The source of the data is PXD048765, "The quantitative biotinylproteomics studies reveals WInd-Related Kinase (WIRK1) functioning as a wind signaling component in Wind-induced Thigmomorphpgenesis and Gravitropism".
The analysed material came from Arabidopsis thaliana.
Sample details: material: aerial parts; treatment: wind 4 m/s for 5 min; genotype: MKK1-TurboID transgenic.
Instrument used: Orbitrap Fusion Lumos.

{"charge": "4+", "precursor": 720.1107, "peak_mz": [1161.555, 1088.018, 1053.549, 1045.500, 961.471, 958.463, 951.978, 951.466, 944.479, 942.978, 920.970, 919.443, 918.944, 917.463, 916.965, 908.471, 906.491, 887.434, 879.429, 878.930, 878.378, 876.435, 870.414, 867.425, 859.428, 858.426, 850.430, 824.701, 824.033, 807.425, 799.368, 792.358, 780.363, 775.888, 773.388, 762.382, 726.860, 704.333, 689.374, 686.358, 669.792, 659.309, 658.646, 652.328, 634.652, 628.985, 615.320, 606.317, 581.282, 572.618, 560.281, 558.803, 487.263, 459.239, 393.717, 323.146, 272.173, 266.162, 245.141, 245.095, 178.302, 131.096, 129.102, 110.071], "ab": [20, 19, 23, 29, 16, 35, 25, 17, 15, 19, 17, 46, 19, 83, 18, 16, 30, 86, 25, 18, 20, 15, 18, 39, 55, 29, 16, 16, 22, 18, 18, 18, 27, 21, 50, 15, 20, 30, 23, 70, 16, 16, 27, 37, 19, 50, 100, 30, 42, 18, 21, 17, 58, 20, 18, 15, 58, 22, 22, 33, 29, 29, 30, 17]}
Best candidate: KHPTPQPMPM[Oxidation]PPPPPSVSANSAQSQPR
Confidence: 90%
Next best: KHPTPQPM[Oxidation]PMPPPPPSVSANSAQSQPR, probability 5%
The peaks do not settle the modification site.
Chemical formula: C124H197N37O38S2; Calculated mass: 2876.4062 Da; Precursor error: +2.6 ppm; Intensity explained: 52%; Backbone bonds with an ion: 15 of 26; Neutral mass: 2876.414 Da; Residues the ladder does not order: K1-H2, P3-Q6, P9-M10, P14-S16, S24-Q25, P26-R27
Identified fragments under the best match: 110.071 -> imm H, 245.095 -> int. PM[Oxidation], 266.162 -> b2, 272.173 -> y2, 393.717 -> b7 2+, 459.239 -> b8 2+, 487.263 -> y4, 581.282 -> b10 2+, 615.320 -> y5, 686.358 -> y6, 689.374 -> b6, 726.860 -> b13 2+, 773.388 -> y7, 850.430 -> y17-NH3 2+, 858.426 -> b16-H2O 2+, 867.425 -> b16 2+, 870.414 -> y8-NH3, 887.434 -> y8, 916.965 -> b17 2+, 917.463 -> b8, 951.466 -> b18-H2O 2+, 951.978 -> b18-H2O 2+ M+1, 958.463 -> y9, 1045.500 -> y10, 1088.018 -> b21-NH3 2+, 1161.555 -> b10